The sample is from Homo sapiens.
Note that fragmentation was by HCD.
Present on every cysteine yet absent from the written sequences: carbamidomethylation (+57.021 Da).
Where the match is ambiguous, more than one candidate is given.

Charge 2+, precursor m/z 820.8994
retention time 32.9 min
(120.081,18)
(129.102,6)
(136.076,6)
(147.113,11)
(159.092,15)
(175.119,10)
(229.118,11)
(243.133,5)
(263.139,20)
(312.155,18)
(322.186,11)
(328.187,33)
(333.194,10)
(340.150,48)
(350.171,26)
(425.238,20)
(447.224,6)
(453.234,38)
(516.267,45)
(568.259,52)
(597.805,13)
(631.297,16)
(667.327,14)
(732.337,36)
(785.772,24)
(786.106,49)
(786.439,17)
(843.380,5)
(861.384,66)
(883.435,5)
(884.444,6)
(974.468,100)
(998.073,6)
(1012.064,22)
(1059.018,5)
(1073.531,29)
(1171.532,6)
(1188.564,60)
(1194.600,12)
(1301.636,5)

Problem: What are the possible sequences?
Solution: {"[-17.0265]-QEVIDVLETDGHFR": "99%"}

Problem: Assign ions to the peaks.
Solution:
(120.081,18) imm F
(129.102,6) unknown
(136.076,6) unknown
(147.113,11) unknown
(159.092,15) unknown
(175.119,10) y1+
(229.118,11) int(EV)
(243.133,5) int(LE)
(263.139,20) unknown
(312.155,18) a3+
(322.186,11) y2+
(328.187,33) int(VID)
(333.194,10) unknown
(340.150,48) b3+
(350.171,26) unknown
(425.238,20) a4+
(447.224,6) unknown
(453.234,38) b4+
(516.267,45) y4+
(568.259,52) b5+
(597.805,13) unknown
(631.297,16) y5+
(667.327,14) b6+
(732.337,36) y6+
(785.772,24) unknown
(786.106,49) unknown
(786.439,17) unknown
(843.380,5) y7-H2O+
(861.384,66) y7+
(883.435,5) unknown
(884.444,6) unknown
(974.468,100) y8+
(998.073,6) unknown
(1012.064,22) unknown
(1059.018,5) unknown
(1073.531,29) y9+
(1171.532,6) y10-NH3+
(1188.564,60) y10+
(1194.600,12) unknown
(1301.636,5) y11+

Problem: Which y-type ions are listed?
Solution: y1, y2, y4, y5, y6, y7, y8, y9, y10 and y11.

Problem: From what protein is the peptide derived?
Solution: Nucleobindin-1 (NUCB1, Q02818), residues 56 to 69.

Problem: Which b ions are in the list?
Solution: b3, b4, b5 and b6.

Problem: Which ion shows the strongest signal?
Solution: m/z 974.468 is due to y8+, that is, the last 8 residues (LETDGHFR), charge 1+.